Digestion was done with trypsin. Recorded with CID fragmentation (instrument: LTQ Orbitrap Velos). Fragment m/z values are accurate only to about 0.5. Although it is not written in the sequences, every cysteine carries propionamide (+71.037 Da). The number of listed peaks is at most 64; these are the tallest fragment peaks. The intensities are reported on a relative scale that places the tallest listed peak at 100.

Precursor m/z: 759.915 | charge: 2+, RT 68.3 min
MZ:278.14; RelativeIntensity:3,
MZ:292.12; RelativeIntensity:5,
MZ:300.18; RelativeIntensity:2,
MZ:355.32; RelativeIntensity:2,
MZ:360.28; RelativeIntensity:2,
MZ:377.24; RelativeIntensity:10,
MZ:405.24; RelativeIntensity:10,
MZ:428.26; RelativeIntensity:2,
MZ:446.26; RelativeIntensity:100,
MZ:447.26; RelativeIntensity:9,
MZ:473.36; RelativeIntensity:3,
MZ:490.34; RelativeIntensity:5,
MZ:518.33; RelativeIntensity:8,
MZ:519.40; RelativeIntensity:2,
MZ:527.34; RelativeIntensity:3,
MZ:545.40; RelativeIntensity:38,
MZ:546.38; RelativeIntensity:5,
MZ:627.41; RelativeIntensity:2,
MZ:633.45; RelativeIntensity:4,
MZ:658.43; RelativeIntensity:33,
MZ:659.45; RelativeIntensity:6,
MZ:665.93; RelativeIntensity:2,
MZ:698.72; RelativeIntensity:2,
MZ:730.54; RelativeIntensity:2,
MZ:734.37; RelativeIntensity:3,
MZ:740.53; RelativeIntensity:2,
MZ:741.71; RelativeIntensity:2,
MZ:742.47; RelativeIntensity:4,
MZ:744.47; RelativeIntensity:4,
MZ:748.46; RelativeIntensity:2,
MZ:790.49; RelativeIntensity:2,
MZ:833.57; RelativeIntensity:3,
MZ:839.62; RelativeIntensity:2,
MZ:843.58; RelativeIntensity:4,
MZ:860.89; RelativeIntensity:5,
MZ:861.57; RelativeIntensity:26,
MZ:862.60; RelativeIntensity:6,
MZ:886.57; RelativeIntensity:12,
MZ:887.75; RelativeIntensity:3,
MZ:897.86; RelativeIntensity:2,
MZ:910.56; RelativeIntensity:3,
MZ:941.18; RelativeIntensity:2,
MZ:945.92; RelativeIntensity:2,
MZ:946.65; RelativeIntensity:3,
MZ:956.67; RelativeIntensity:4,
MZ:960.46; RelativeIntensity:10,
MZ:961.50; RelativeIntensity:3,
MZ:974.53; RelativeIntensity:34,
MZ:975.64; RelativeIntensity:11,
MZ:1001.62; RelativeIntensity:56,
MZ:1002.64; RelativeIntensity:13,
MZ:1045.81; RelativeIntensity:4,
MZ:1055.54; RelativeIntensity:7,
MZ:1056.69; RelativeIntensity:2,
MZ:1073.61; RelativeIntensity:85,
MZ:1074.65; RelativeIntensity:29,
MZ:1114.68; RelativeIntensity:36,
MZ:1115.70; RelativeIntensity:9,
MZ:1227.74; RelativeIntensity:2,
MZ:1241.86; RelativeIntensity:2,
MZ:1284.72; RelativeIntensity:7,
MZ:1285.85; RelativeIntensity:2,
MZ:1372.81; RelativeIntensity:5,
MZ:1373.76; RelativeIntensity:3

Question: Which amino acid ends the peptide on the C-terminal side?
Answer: That is lysine (K).

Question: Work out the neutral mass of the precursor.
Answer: 1517.815 Da, calculated as (m/z − 1.00728) × 2.

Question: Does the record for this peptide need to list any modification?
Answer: None.

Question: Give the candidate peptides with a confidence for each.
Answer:
1. AYGLIDEVIVPAMK (0.99)

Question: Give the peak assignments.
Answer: 278.14 y2 | 292.12 b3 | 377.24 a4 | 405.24 b4 | 428.26 y4-18 | 446.26 y4 | 447.26 y4 13C | 490.34 a5 | 518.33 b5 | 519.40 b5 13C | 527.34 y5-18 | 545.40 y5 | 546.38 y5 13C | 633.45 b6 | 658.43 y6 | 659.45 y6 13C | 734.37 a7 | 740.53 y7-17 | 744.47 b7-18 | 833.57 a8 | 843.58 b8-18 | 861.57 b8 | 862.60 b8 13C | 886.57 y8 | 887.75 y8 13C | 946.65 a9 | 956.67 b9-18 | 974.53 b9 | 975.64 b9 13C | 1001.62 y9 | 1002.64 y9 13C | 1055.54 b10-18 | 1056.69 b10-18 13C | 1073.61 b10 | 1074.65 b10 13C | 1114.68 y10 | 1115.70 y10 13C | 1241.86 b12 | 1284.72 y12 | 1285.85 y12 13C | 1372.81 b13 | 1373.76 b13 13C

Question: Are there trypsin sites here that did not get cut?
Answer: Zero missed sites.

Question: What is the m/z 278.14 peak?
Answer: Assignment for m/z 278.14: y2, i.e. the last 2 residues (MK), charge 1+.

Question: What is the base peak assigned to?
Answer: mz=446.26; ion=y4; description=the last 4 residues (PAMK), charge 1+